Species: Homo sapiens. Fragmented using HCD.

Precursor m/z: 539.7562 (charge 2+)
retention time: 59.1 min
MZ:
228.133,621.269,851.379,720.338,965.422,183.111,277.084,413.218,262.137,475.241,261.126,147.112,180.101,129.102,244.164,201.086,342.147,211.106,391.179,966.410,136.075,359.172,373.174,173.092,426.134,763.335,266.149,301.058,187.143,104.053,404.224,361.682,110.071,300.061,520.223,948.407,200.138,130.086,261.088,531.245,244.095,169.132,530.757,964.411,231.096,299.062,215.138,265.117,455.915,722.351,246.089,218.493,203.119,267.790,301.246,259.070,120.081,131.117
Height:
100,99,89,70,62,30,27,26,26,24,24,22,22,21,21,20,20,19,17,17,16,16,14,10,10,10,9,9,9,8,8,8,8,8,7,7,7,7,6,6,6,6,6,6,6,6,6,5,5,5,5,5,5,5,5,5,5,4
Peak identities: {"147.112": "y1 +K", "262.137": "y2 +D", "391.179": "y3 +E", "520.223": "y4 +E", "621.269": "y5 +T", "720.338": "y6 +V", "851.379": "y7 +M", "965.422": "y8 +N", "228.133": "b2 +IN", "359.172": "b3 +M", "129.102": "y1-H2O", "130.086": "y1-NH3", "373.174": "y3-H2O", "211.106": "b2-NH3", "342.147": "b3-NH3", "200.138": "a2", "531.245": "precursor-NH3++", "231.096": "internal TE", "246.089": "internal NM", "104.053": "Imm-M"}
Ranking:
  INMVTEEDK [secure]
PTMs: none | Formula: C44H75N11O18S | Precursor mass error: -3.1 ppm | Intensity explained: 60% | Bonds covered: 8 of 8 | Protein's organism: Homo sapiens